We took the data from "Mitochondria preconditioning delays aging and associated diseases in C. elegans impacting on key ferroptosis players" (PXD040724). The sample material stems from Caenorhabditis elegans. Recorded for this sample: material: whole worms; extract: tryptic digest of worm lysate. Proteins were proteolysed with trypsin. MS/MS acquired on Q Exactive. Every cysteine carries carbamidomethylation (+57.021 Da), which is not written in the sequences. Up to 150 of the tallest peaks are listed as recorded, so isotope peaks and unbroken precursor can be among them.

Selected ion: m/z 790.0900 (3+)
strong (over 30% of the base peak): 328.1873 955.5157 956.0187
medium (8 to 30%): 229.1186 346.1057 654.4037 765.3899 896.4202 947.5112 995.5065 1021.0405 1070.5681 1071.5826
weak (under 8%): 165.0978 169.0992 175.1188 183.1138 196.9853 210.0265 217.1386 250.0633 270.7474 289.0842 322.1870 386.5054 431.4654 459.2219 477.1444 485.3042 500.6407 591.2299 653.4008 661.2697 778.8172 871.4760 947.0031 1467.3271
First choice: IDVMPAGFINIFLNTDYLRR (confidence 0.90)
PTMs: none; Formula: C109H170N28O29S; Precursor mass error: +3.1 ppm; Matched intensity: 63%; Bonds covered: 5 of 19; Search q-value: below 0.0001; Source protein: Probable arginine--tRNA ligase, cytoplasmic (rars-1, Q19825); Protein positions: 207-226; Precursor neutral mass: 2367.248 Da; Order not shown by the fragments: I1-D2, P5-A6, G7-R19
Assigned peaks:
y16++ isotope	956.0187
y16++	955.5157
b3	328.1873
y17++	1021.0405
b2	229.1186
y16-NH3++ isotope	947.5112
y18++	1070.5681
y14++	871.4760
y16-NH3++	947.0031
y1	175.1188
b4	459.2219
internal-PA	169.0992